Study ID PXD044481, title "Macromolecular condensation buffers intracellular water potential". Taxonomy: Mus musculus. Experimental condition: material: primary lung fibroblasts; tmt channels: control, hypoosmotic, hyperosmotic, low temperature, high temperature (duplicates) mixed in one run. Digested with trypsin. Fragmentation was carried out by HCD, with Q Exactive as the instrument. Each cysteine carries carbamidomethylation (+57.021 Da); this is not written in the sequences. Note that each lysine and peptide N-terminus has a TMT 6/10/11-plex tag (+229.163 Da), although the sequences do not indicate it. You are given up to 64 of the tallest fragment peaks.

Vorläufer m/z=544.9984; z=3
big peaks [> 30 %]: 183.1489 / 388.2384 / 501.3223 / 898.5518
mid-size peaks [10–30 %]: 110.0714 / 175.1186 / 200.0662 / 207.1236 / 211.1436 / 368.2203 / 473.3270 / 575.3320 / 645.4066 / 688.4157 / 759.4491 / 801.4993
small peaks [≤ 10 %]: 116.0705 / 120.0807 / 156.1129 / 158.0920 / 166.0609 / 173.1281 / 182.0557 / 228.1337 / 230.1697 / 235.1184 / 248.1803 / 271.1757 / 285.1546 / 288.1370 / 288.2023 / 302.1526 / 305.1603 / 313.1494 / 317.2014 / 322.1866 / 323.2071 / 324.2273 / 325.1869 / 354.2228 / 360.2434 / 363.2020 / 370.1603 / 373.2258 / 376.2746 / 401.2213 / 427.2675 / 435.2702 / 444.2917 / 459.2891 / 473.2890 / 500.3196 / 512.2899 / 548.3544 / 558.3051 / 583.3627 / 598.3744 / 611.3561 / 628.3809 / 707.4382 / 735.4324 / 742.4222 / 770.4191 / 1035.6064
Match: SAIPHPLIMGVIR, secure, 99%
Chemical formula: C72[13C]4H130N19[15N]O17S | Monoisotopic mass: 1631.9748 Da | Explained intensity: 79% | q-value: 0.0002 | Protein match: COP9 signalosome complex subunit 2 (Cops2, P61202) | Taxon: Mus musculus | Precursor neutral mass: 1631.973 Da | Order not shown by the fragments: G10-V11
Interpreted peaks: 175.12 = y1, 288.20 = y2, 444.29 = y4, 575.33 = y5, 688.42 = y6, 801.50 = y7, 898.55 = y8, 1035.61 = y9, 317.20 = b1, 388.24 = b2, 501.32 = b3, 598.37 = b4, 735.43 = b5, 368.22 = b5^2, 473.29 = b7^2, 158.09 = y1-NH3, 271.18 = y2-NH3, 427.27 = y4-NH3, 558.31 = y5-NH3, 360.24 = a2, 473.33 = a3, 707.44 = a5, 183.15 = int(IP-CO), 207.12 = int(PH-CO), 211.14 = int(IP), 235.12 = int(PH), 288.14 = int(MGV), 302.15 = int(IMG), 324.23 = int(PLI), 401.22 = int(IMGV), 512.29 = int(PLIMG), 611.36 = int(PLIMGV), 110.07 = imm H, 230.17 = cleaved tag